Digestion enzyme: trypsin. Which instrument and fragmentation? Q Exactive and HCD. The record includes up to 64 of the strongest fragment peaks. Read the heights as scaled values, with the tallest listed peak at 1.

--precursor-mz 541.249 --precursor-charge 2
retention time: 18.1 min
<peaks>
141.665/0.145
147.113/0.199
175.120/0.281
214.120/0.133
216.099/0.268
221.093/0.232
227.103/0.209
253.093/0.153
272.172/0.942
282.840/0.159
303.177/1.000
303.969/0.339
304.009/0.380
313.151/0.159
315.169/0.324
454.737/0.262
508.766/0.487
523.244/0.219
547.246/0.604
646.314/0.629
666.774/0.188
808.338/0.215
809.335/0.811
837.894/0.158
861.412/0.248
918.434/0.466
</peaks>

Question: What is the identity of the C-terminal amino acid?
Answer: Arginine, R.

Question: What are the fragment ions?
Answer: y1 = 175.120, b2 = 221.093, y2 = 303.177, int. SQV = 315.169, y4 = 547.246, y5 = 646.314, y7 = 861.412, y8 = 918.434

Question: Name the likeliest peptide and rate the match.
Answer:
1. YGSQVEDQR (0.99)